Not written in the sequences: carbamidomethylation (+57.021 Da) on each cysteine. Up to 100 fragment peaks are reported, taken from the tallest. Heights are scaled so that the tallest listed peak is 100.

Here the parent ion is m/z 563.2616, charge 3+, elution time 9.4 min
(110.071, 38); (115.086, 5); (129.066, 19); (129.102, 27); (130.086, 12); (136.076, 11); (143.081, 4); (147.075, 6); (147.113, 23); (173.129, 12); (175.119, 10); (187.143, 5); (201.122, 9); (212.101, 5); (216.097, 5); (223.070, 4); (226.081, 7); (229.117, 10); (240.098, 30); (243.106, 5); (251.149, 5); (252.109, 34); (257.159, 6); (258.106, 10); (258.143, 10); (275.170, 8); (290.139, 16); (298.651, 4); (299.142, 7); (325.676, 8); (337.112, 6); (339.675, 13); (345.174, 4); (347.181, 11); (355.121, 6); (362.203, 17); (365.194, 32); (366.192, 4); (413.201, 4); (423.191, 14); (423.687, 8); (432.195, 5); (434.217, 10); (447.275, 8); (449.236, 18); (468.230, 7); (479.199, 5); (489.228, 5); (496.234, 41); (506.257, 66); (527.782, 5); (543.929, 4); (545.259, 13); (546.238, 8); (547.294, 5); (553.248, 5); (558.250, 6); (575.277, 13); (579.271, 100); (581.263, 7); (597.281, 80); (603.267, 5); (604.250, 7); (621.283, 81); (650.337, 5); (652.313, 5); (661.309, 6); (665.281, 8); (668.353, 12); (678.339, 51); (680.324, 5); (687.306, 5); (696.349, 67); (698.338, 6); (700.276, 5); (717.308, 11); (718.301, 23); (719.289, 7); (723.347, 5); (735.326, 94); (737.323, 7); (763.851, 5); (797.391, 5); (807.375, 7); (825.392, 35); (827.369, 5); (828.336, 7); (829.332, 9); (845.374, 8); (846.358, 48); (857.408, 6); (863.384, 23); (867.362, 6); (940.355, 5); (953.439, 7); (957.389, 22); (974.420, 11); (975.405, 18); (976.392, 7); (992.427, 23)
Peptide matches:
1. HNLMTVEQNN[Deamidated]GSSQK, confident
Modified residues: deamidation on N10
Elemental formula: C67H110N22O27S
Error: -0.1 ppm
Cleavages seen: 13 of 14
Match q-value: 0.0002
Protein match: Serine/threonine-protein kinase PRP4 homolog (PRP4K, Q13523)
Protein positions: 611-625
Organism: Homo sapiens
Matched peaks: 110.071 imm. H, 129.102 y1-H2O, 130.086 y1-NH3, 147.113 y1, 173.129 int TV-CO, 201.122 int TV, 216.097 int SQ, 229.117 int VE, 240.098 int EQ-H2O, 243.106 int QN, 252.109 b2, 257.159 y2-H2O, 258.106 int EQ, 258.143 y2-NH3, 275.170 y2, 290.139 b5-H2O²⁺, 299.142 b5²⁺, 339.675 b6-H2O²⁺, 345.174 y3-NH3, 347.181 b3-H2O, 362.203 y3, 365.194 b3, 413.201 b7²⁺, 423.191 y8-H2O²⁺, 423.687 y8-NH3²⁺, 432.195 y8²⁺, 449.236 y4, 489.228 y5-NH3, 496.234 b4, 506.257 y5, 579.271 b5-H2O, 597.281 b5, 603.267 y6-H2O, 621.283 y6, 668.353 a6, 678.339 b6-H2O, 696.349 b6, 718.301 y7-NH3, 735.326 y7, 807.375 b7-H2O, 825.392 b7, 845.374 y8-H2O, 846.358 y8-NH3, 863.384 y8, 974.420 y9-H2O, 975.405 y9-NH3, 992.427 y9

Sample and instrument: Sample species: Homo sapiens. Conditions of this sample: material: cell lysate affinity pull-down. Cleavage enzyme: trypsin. Spectra from Q Exactive Plus, fragmentation method HCD.